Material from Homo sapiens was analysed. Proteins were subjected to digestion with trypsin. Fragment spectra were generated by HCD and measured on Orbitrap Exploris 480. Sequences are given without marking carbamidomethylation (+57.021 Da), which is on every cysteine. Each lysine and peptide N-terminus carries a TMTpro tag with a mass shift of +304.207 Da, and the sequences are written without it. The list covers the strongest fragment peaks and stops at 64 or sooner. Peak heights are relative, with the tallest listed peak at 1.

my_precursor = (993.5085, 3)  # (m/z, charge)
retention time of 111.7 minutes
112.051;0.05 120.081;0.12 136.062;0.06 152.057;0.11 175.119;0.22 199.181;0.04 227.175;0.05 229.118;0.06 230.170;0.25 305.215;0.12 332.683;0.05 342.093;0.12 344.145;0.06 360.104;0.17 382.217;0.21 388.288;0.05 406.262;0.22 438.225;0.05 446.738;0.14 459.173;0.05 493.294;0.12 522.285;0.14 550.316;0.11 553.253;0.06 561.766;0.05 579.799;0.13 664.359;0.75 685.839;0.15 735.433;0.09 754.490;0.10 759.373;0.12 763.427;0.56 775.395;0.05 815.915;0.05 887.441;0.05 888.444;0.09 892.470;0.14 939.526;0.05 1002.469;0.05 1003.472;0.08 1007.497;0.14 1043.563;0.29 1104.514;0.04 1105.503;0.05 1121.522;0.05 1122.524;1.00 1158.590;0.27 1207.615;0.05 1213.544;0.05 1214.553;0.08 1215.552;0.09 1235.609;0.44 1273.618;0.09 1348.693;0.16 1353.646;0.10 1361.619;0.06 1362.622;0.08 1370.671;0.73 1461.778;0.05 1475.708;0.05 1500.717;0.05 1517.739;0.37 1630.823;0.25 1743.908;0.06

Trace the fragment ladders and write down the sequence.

Precursor m/z 993.5085, charge 3+, neutral mass 2977.504 Da.

y series | from C-terminus | start H2O + H+ (19.018):
y1 175.119: +156.101 = R
y3 754.490: +579.371 = a mass that would fit F + K(+304.21)
y5 1043.563: +289.073 = a mass that would fit C(+57.02) + E
y6 1158.590: +115.027 = D
y7 1273.618: +115.028 = D
y8 1370.671: +97.053 = P
y9 1517.739: +147.068 = F
y10 1630.823: +113.084 = L/I
y11 1743.908: +113.085 = L/I
From the last y ion to the intact peptide (MH+): 1234.60 = a gap, not read here

b series, read from the N-terminus, starting from a proton (1.007):
b1 406.262: +405.255 = T with the terminal +304.21
b2 493.294: +87.032 = S
b3 550.316: +57.022 = G
b4 664.359: +114.043 = N
b5 763.427: +99.068 = V
b6 892.470: +129.043 = E
b7 1007.497: +115.027 = D
b8 1122.524: +115.027 = D
b9 1235.609: +113.085 = L/I
b10 1348.693: +113.084 = L/I
b11 1461.778: +113.085 = L/I

Combined: TSGNVEDDLLLFPDD<gap 289.073><gap 579.371>R. These steps give only the mass of each gap. L = Leu or Ile.

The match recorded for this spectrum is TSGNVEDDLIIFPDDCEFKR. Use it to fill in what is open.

289.073 Da is C[Carbamidomethyl]E, whose residues add up to 289.073.
579.371 Da is FK[TMTpro], whose residues add up to 579.371.
The peptide's calculated mass is 2977.499 Da.

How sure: high, 99%
Fragment matches:
| m/z | ion |
|---|---|
| 175.119 | y1 |
| 754.490 | y3 |
| 1043.563 | y5 |
| 522.285 | y5(2+) |
| 1158.590 | y6 |
| 579.799 | y6(2+) |
| 1273.618 | y7 |
| 1370.671 | y8 |
| 685.839 | y8(2+) |
| 1517.739 | y9 |
| 759.373 | y9(2+) |
| 1630.823 | y10 |
| 815.915 | y10(2+) |
| 1743.908 | y11 |
| 406.262 | b1 |
| 493.294 | b2 |
| 550.316 | b3 |
| 664.359 | b4 |
| 763.427 | b5 |
| 892.470 | b6 |
| 1007.497 | b7 |
| 1122.524 | b8 |
| 1235.609 | b9 |
| 1348.693 | b10 |
| 1461.778 | b11 |
| 1353.646 | y8-17 |
| 1500.717 | y9-17 |
| 1104.514 | b8-18 |
| 1105.503 | b8-17 |
| 735.433 | a5 |
| 1207.615 | a9 |
| 199.181 | int LI-28 |
| 227.175 | int LI |
| 229.118 | int VE |
| 342.093 | int EDD-18 |
| 344.145 | int VED |
| 360.104 | int EDD |
| 459.173 | int VEDD |
| 120.081 | Imm-F |
| 305.215 | intact tag |